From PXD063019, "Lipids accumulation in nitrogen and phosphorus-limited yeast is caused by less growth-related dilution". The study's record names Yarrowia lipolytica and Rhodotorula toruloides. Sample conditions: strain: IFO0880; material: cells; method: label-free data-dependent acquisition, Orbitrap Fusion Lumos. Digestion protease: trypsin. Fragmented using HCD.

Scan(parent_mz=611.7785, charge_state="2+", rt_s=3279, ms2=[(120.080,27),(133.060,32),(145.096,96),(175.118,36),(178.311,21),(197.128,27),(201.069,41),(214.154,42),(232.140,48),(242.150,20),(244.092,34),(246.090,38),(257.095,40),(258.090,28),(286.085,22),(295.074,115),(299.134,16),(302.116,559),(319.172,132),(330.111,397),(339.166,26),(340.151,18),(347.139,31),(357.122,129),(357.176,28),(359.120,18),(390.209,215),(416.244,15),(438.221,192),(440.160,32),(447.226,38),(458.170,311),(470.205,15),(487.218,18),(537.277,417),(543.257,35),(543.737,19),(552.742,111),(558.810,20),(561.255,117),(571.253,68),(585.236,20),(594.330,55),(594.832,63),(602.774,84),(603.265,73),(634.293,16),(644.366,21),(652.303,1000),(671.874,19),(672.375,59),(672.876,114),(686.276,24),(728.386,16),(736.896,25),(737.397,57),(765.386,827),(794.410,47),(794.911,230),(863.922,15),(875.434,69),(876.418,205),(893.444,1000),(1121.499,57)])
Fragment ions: [(120.080, "imm F"), (175.118, "y_1"), (214.154, "int QI-CO"), (232.140, "y_2"), (242.150, "int QI"), (302.116, "a_2"), (319.172, "y_3"), (330.111, "b_2"), (357.122, "int C[Nethylmaleimide]Q"), (357.176, "int QID"), (390.209, "y_4"), (438.221, "y_8-H2O++"), (440.160, "b_3-H2O"), (447.226, "y_8++"), (458.170, "b_3"), (470.205, "int C[Nethylmaleimide]QI"), (537.277, "y_5"), (543.257, "a_4"), (552.742, "y_9-NH3++"), (561.255, "y_9++"), (571.253, "b_4"), (585.236, "int C[Nethylmaleimide]QID"), (602.774, "precursor-H2O++"), (603.265, "precursor-NH3++"), (634.293, "y_6-H2O"), (652.303, "y_6"), (686.276, "b_5"), (765.386, "y_7"), (875.434, "y_8-H2O"), (876.418, "y_8-NH3"), (893.444, "y_8"), (1121.499, "y_9")]
ID: TC[Nethylmaleimide]QIDFASGR
Match confidence: 0.99
Elemental formula: C51H79N15O18S; Monoisotopic mass: 1221.5448 Da; Matched intensity: 82%; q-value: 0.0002; From protein: 28 kDa ribonucleo protein (FGENESH: predicted gene_5.186, A0A0K3CE30); Position in protein: 257-266; Species: Rhodotorula toruloides; Observed mass: 1221.542 Da; Order taken from the database: none